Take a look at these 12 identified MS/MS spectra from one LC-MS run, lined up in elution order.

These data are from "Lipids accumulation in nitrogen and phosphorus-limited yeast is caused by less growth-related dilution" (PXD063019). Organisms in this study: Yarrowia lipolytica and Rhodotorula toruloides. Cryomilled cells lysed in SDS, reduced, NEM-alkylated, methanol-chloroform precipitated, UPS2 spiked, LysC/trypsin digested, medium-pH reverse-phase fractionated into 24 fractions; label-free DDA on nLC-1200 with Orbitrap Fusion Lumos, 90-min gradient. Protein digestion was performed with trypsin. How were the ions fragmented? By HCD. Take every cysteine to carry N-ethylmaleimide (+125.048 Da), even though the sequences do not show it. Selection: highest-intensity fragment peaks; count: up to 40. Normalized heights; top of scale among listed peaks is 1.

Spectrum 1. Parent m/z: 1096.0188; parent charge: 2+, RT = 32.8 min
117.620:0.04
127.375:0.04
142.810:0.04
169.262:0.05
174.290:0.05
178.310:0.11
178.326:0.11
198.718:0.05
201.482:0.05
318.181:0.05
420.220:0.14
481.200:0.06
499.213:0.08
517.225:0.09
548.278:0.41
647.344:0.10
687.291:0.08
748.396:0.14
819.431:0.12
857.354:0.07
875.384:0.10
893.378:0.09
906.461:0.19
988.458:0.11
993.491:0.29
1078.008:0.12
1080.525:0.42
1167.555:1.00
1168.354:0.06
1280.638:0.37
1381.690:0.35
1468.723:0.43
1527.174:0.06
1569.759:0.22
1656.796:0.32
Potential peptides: {"TTSSSASTSTLSSSSATVGASSAR": "99%"}
Peak assignments:
420.220 → y4
517.225 → b6-H2O
548.278 → y6
647.344 → y7
748.396 → y8
819.431 → y9
893.378 → b10-H2O
906.461 → y10
993.491 → y11
1080.525 → y12
1167.555 → y13
1280.638 → y14
1381.690 → y15
1468.723 → y16
1569.759 → y17
1656.796 → y18

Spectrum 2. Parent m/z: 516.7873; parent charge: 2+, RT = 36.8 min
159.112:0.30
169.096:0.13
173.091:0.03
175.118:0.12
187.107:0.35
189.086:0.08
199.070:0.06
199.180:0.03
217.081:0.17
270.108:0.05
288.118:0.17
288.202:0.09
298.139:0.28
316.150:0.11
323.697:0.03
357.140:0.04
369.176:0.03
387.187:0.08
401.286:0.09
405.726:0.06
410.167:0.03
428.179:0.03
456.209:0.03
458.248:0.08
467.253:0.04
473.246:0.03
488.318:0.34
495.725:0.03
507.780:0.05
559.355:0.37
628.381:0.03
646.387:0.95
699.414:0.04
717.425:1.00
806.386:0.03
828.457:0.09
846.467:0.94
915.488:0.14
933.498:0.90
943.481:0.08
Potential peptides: {"VSEASASLIR": "99%"}
Peak assignments:
159.112 → a2
169.096 → b2-H2O
175.118 → y1
187.107 → b2
189.086 → SE-CO internal
199.070 → SE-H2O internal
217.081 → SE internal
270.108 → SEA-H2O internal
288.118 → SEA internal
288.202 → y2
298.139 → b3-H2O
316.150 → b3
323.697 → y6^2
369.176 → b4-H2O
387.187 → b4
401.286 → y3
456.209 → b5-H2O
458.248 → y9-H2O^2
467.253 → y9^2
488.318 → y4
507.780 → parent-H2O^2
559.355 → y5
628.381 → y6-H2O
646.387 → y6
699.414 → y7-H2O
717.425 → y7
828.457 → y8-H2O
846.467 → y8
915.488 → y9-H2O
933.498 → y9

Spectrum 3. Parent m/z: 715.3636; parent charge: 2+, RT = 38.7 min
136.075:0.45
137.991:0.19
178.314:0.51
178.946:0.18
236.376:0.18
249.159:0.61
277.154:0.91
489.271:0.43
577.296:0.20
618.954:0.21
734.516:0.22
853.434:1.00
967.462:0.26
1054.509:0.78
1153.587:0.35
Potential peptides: {"IYVSNPTWANHK": "90%"}
Peak assignments:
136.075 → Y immonium
249.159 → a2
277.154 → b2
577.296 → b5
853.434 → y7
967.462 → y8
1054.509 → y9
1153.587 → y10

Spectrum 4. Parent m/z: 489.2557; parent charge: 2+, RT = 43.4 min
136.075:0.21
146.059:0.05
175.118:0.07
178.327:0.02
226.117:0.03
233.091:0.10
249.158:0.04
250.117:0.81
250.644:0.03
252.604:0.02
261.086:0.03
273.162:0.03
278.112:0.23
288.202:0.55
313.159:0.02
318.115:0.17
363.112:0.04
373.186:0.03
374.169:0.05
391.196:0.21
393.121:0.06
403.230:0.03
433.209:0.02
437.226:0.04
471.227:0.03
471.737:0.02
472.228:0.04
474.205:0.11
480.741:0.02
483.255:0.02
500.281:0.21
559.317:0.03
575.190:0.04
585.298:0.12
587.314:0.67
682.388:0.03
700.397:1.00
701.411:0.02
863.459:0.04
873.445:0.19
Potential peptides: {"NYLSPDIR": "99%"}
Peak assignments:
136.075 → Y immonium
175.118 → y1
250.117 → a2
250.644 → y4^2
261.086 → b2-NH3
278.112 → b2
288.202 → y2
373.186 → b3-H2O
374.169 → b3-NH3
391.196 → b3
403.230 → y3
480.741 → parent-NH3^2
483.255 → y4-NH3
500.281 → y4
587.314 → y5
682.388 → y6-H2O
700.397 → y6
863.459 → y7

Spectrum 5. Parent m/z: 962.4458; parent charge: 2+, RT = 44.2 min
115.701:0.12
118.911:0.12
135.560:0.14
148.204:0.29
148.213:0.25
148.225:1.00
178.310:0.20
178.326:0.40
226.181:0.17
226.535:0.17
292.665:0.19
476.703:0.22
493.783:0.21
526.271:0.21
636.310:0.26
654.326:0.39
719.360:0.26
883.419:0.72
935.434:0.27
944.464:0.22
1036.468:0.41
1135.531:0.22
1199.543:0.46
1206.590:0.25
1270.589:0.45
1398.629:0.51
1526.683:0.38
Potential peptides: {"ASPAAGAGAAYTDTPVSNM[+15.9949]R": "90%"}
Peak assignments:
526.271 → b7
636.310 → b9-H2O
654.326 → b9
719.360 → y6
883.419 → y18^2
935.434 → y8
1036.468 → y9
1199.543 → y10
1206.590 → y11-CH4SO
1270.589 → y11
1398.629 → y13
1526.683 → y15

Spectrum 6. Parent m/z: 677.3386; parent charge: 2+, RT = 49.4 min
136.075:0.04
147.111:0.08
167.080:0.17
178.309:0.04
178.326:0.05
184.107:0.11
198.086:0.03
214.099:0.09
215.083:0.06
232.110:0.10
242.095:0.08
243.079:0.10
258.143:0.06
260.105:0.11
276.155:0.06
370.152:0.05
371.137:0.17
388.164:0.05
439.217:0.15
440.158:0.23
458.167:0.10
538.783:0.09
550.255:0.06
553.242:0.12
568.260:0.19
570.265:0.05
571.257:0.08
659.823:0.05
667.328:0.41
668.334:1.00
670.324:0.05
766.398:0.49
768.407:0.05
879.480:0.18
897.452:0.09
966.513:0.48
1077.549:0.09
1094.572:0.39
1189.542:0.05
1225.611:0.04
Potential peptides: {"QMQSLVVEYEK": "99%"}
Peak assignments:
136.075 → Y immonium
147.111 → y1
232.110 → a2
242.095 → b2-H2O
243.079 → b2-NH3
258.143 → y2-H2O
260.105 → b2
276.155 → y2
370.152 → b3-H2O
371.137 → b3-NH3
388.164 → b3
439.217 → y3
458.167 → b4-NH3
538.783 → y9-H2O^2
550.255 → y4-H2O
568.260 → y4
570.265 → b5-H2O
571.257 → b5-NH3
667.328 → y5
668.334 → parent-H2O^2
670.324 → b6-NH3
766.398 → y6
768.407 → b7-H2O
879.480 → y7
897.452 → b8-H2O
966.513 → y8
1077.549 → y9-NH3
1094.572 → y9
1225.611 → y10

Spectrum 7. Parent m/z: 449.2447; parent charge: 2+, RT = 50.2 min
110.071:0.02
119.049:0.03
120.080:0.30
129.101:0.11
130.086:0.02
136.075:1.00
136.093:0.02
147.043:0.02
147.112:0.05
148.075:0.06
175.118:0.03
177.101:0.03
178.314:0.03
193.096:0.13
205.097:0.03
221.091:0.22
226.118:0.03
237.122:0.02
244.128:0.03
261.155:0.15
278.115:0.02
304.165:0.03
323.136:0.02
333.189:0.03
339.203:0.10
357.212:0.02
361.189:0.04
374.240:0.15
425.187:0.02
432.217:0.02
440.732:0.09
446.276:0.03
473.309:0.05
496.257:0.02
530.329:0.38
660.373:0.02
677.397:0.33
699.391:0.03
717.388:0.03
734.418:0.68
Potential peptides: {"YGFGVLNK": "99%"}
Peak assignments:
120.080 → F immonium
129.101 → y1-H2O
130.086 → y1-NH3
136.075 → Y immonium
147.112 → y1
177.101 → GF-CO internal
193.096 → a2
205.097 → GF internal
221.091 → b2
244.128 → y2-NH3
261.155 → y2
304.165 → FGV internal
339.203 → y6^2
357.212 → y3-NH3
361.189 → GFGV internal
374.240 → y3
425.187 → b4
440.732 → parent-NH3^2
473.309 → y4
530.329 → y5
660.373 → y6-NH3
677.397 → y6
717.388 → y7-NH3
734.418 → y7

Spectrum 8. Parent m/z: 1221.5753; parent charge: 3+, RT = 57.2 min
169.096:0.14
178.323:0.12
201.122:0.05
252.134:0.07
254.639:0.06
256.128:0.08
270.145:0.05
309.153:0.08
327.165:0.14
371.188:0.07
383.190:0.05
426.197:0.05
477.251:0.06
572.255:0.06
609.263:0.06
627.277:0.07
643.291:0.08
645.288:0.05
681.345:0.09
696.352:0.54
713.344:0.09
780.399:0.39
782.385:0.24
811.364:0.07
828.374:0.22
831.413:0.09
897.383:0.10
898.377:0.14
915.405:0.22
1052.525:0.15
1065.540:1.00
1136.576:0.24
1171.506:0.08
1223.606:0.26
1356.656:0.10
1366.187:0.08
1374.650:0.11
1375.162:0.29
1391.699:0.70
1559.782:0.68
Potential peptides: {"DLLDDANASPSGSGASTPATSSTPAPASAPSVTSASSTTK": "90%"}
Peak assignments:
169.096 → PA internal
201.122 → a2
252.134 → TPA-H2O internal
256.128 → ASP internal
270.145 → TPA internal
327.165 → APAS internal
383.190 → y8-NH3^2
572.255 → b5
643.291 → b6
681.345 → y7
696.352 → y15^2
780.399 → y17^2
782.385 → y8
828.374 → b8
897.383 → b9-H2O
898.377 → b9-NH3
915.405 → b9
1052.525 → y23^2
1065.540 → y11
1136.576 → y12
1223.606 → y13
1374.650 → y31^2
1375.162 → y31^2 13C
1391.699 → y15
1559.782 → y17

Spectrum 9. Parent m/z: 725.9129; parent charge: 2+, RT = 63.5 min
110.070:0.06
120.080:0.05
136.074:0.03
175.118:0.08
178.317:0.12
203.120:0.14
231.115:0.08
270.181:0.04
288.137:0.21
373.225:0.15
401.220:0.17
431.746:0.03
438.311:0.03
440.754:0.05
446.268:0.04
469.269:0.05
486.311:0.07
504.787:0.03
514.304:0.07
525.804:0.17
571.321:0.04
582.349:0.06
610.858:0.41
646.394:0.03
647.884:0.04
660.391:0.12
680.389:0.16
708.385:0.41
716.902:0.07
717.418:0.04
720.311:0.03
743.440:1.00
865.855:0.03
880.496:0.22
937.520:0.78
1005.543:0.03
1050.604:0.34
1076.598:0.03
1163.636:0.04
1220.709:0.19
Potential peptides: {"MVGLLGHPSIASLR": "99%"}
Peak assignments:
110.070 → H immonium
175.118 → y1
203.120 → a2
231.115 → b2
270.181 → VGL internal
288.137 → b3
373.225 → a4
401.220 → b4
431.746 → y8-H2O^2
440.754 → y8^2
446.268 → y4
469.269 → y9^2
486.311 → a5
514.304 → b5
525.804 → y10^2
571.321 → b6
582.349 → y11^2
610.858 → y12^2
646.394 → y6
660.391 → y13^2
680.389 → a7
708.385 → b7
716.902 → parent-H2O^2
743.440 → y7
880.496 → y8
937.520 → y9
1005.543 → b10
1050.604 → y10
1076.598 → b11
1163.636 → b12
1220.709 → y12

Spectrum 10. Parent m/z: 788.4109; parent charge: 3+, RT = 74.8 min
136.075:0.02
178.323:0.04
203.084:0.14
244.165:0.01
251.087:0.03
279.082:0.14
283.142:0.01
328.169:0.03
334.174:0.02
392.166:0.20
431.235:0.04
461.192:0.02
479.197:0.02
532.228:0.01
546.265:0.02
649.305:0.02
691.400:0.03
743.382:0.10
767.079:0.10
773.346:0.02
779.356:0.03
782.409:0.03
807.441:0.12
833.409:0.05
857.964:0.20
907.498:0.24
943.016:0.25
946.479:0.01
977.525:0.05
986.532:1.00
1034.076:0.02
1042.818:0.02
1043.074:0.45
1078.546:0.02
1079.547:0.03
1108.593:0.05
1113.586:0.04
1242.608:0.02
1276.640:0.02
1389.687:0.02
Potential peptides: {"M[+15.9949]MISAVTPRPIGFLSTVDAQGR": "90%", "MM[+15.9949]ISAVTPRPIGFLSTVDAQGR": "10%"}
The doubt is over which residue is modified.
Peak assignments, assuming the first:
251.087 → a2
279.082 → b2
328.169 → b3-CH4SO
392.166 → b3
431.235 → y4
461.192 → b4-H2O
479.197 → b4
532.228 → b5-H2O
546.265 → y5
649.305 → b6
767.079 → parent-CH4SO^3
782.409 → parent-H2O^3
807.441 → y15^2
833.409 → y8
857.964 → y16^2
907.498 → y17^2
943.016 → y18^2
977.525 → y19-H2O^2
986.532 → y19^2
1034.076 → y20-H2O^2
1043.074 → y20^2
1108.593 → y21^2

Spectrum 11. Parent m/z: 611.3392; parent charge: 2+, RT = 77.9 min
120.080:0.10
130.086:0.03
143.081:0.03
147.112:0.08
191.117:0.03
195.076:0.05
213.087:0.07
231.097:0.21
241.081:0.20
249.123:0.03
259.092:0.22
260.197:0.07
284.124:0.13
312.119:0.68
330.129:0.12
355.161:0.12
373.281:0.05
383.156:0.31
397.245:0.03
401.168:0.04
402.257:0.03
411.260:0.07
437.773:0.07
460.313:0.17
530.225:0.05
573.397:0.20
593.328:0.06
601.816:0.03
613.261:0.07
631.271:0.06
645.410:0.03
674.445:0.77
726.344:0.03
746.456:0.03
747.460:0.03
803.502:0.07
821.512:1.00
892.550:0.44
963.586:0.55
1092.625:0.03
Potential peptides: {"EEAAFTLSLLK": "99%"}
Peak assignments:
120.080 → F immonium
130.086 → y1-NH3
143.081 → AA internal
147.112 → y1
231.097 → a2
241.081 → b2-H2O
249.123 → FT internal
259.092 → b2
260.197 → y2
312.119 → b3-H2O
330.129 → b3
373.281 → y3
383.156 → b4-H2O
401.168 → b4
402.257 → y7-H2O^2
411.260 → y7^2
437.773 → y8-H2O^2
460.313 → y4
530.225 → b5-H2O
573.397 → y5
631.271 → b6-H2O
674.445 → y6
803.502 → y7-H2O
821.512 → y7
892.550 → y8
963.586 → y9
1092.625 → y10

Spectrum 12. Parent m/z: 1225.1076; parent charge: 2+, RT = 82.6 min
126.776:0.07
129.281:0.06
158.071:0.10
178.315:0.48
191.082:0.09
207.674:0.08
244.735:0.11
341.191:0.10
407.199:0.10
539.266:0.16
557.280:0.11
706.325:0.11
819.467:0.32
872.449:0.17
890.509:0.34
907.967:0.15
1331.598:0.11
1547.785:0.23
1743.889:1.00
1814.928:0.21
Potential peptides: {"MTMSLAAPVGEENEVAPSLALYR": "90%"}
Peak assignments:
706.325 → b7
819.467 → y7
872.449 → y16^2
890.509 → y8
907.967 → y17^2
1331.598 → b13
1743.889 → y16
1814.928 → y17